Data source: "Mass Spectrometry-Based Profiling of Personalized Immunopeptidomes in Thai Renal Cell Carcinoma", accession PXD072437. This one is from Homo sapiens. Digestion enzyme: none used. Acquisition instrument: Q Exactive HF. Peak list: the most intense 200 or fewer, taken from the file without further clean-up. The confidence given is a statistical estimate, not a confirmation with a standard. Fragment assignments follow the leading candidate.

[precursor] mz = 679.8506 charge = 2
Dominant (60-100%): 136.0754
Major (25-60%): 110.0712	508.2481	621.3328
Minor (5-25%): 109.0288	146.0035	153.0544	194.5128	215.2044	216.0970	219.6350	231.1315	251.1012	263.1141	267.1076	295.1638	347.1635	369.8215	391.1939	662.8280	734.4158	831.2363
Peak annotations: 136.08 immonium Y | 621.33 b5 | 110.07 immonium H | 508.25 b4 | 734.42 b6 | 267.11 b2 | 216.10 internal-NT | 295.16 y2
Peptide call: HELQLLNTDYL (firm)
PTMs: none; Chemical formula: C61H95N15O20; Theoretical neutral mass: 1357.6878 Da; Precursor mass error: -0.8 ppm; Matched intensity: 62%; Backbone bonds with an ion: 5 of 10; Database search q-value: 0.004; Organism: Homo sapiens; Neutral mass: 1357.687 Da